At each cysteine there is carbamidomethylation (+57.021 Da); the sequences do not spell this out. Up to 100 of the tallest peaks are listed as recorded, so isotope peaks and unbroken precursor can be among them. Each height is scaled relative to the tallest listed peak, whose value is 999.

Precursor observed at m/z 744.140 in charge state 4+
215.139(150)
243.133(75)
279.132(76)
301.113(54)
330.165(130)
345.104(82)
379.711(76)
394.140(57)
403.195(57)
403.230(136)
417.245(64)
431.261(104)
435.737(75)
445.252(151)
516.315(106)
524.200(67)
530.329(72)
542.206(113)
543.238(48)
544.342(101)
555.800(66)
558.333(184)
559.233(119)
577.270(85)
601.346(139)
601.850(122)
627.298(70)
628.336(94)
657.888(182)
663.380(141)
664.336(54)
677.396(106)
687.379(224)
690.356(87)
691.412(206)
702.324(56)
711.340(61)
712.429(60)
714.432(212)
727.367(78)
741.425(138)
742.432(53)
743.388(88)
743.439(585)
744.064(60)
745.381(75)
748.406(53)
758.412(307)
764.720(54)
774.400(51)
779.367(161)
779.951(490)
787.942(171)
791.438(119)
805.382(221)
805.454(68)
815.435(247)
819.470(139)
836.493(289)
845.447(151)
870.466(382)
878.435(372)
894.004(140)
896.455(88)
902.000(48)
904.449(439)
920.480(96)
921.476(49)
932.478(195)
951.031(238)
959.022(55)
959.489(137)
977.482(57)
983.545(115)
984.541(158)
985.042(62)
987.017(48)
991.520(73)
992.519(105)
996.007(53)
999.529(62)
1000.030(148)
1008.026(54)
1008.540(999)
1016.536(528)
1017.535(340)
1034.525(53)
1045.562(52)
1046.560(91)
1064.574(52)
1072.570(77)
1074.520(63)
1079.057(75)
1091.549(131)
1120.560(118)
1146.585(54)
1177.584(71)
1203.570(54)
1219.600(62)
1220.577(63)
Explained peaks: 435.737: b(8)(2+); 445.252: y(4); 558.333: y(5); 628.336: b(6); 664.336: y(18)(3+); 687.379: y(6); 741.425: b(7); 742.432: b(7)+i; 815.435: y(7); 870.466: b(8); 896.455: y(16)(2+); 959.489: b(18)(2+); 983.545: b(9); 996.007: y(18)(2+)
Potential peptides: {"RAEALSLELQAAQAHVDNLQQELAQAR": "90%"}
Mods: none; Bond coverage: 10 of 26; Measured neutral mass: 2972.531 Da

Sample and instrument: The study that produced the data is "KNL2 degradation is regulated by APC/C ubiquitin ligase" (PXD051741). Sampled organism(s): Arabidopsis thaliana. Experimental condition: extract: IgG bead affinity purification, in-gel tryptic digest. Digestion protease: trypsin. These spectra were measured on maXis.